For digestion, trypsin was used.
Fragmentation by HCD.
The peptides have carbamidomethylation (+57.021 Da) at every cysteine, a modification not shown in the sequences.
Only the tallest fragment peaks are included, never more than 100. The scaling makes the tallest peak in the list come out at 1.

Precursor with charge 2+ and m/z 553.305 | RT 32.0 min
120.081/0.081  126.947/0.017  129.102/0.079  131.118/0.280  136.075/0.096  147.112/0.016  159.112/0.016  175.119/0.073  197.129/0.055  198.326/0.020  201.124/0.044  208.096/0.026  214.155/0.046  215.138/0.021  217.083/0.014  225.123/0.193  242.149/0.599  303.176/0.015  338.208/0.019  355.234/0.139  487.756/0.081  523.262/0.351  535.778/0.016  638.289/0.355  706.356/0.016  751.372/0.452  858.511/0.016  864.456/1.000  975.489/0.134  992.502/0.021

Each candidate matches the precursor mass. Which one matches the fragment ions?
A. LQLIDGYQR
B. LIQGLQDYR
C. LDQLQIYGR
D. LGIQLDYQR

Answer: A
The number of matched b and y ions is 8 for A, 4 for B, 2 for C and 3 for D.

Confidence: very high
Fragment annotation: imm. Y 136.075 | y1 175.119 | a2 214.155 | b2-NH3 225.123 | b2 242.149 | y2 303.176 | b3-NH3 338.208 | b3 355.234 | y8-H2O++ 487.756 | y4 523.262 | y5 638.289 | y6 751.372 | y7 864.456 | y8-NH3 975.489